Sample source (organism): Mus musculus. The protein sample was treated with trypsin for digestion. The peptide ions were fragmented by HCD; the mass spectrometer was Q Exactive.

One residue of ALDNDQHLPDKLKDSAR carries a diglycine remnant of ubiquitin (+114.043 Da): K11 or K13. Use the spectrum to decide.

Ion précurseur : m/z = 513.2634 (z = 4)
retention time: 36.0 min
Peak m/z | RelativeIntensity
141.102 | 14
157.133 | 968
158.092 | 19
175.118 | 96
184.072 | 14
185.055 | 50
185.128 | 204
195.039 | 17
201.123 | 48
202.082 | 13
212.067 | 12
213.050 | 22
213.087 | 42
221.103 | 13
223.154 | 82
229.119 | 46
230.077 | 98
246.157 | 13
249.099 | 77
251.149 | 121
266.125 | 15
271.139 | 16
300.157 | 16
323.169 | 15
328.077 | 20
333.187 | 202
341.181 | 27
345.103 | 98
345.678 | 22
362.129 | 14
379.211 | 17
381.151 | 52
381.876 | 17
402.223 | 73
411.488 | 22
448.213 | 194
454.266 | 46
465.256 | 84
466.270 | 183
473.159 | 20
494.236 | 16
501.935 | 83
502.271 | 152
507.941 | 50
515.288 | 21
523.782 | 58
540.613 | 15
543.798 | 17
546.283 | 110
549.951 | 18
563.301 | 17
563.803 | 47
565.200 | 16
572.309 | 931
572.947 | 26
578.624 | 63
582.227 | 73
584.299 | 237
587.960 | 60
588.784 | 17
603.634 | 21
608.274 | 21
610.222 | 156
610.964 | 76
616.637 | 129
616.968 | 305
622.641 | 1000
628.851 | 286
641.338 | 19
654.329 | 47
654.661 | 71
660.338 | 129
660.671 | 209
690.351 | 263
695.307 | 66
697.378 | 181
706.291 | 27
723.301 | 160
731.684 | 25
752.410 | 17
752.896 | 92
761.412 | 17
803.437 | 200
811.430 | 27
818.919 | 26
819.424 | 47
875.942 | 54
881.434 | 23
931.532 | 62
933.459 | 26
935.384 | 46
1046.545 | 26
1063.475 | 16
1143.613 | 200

Take y6++ at 402.223, y5 at 690.351 and y6 at 803.437: this evidence fits K13 and not K11. With the modification at K13, the peptide reads ALDNDQHLPDKLK[+114.0429]DSAR.

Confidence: 99%
Fragment matches: 157.133 is a2, 158.092 is y1-NH3, 175.118 is y1, 185.128 is b2, 201.123 is LD-CO internal, 202.082 is DN-CO internal, 213.087 is PD internal, 223.154 is HL-CO internal, 229.119 is LD internal, 230.077 is DN internal, 246.157 is y2, 251.149 is HL internal, 266.125 is QH internal, 300.157 is b3, 333.187 is y3, 341.181 is PDK internal, 345.103 is DND internal, 345.678 is y5++, 379.211 is QHL internal, 381.151 is DQH internal, 381.876 is y9+++, 402.223 is y6++, 448.213 is y4, 454.266 is LPDK internal, 465.256 is y11+++, 466.270 is y7++, 473.159 is DNDQ internal, 494.236 is b9-NH3++, 507.941 is y12+++, 523.782 is y8++, 546.283 is y13+++, 563.301 is y9-H2O++, 563.803 is y9-NH3++, 572.309 is y9++, 584.299 is y14+++, 622.641 is y15+++, 628.851 is y10++, 660.338 is y16+++, 660.671 is y16+++ isotope, 690.351 is y5, 697.378 is y11++, 752.410 is y12-H2O++, 752.896 is y12-NH3++, 761.412 is y12++, 803.437 is y6, 811.430 is PDKLK[+114.0429]D internal, 818.919 is y13++, 819.424 is y13++ isotope, 875.942 is y14++, 931.532 is y7, 933.459 is y15++, 1046.545 is y8, 1143.613 is y9